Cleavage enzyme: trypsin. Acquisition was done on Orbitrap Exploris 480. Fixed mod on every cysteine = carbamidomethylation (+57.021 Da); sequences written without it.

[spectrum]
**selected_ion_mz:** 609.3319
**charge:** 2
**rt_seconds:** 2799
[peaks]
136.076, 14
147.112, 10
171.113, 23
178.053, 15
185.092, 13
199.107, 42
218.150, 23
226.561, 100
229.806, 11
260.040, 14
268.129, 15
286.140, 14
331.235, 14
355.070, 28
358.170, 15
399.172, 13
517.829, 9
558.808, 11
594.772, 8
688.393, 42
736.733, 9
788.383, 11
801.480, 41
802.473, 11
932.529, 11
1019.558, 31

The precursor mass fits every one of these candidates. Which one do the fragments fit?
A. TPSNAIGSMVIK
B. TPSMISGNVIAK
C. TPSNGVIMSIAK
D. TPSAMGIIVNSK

B, which is TPSMISGNVIAK. The counts of b and y ions that match are 6 for A, 10 for B, 8 for C and 6 for D.

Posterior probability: 0.99
Assigned peaks: y1 (147.112); a2 (171.113); int PS (185.092); b2 (199.107); y2 (218.150); b3-H2O (268.129); b3 (286.140); y3 (331.235); int SGNV (358.170); b4-H2O (399.172); y11++ (558.808); y7 (688.393); y8 (801.480); y9 (932.529); y10 (1019.558)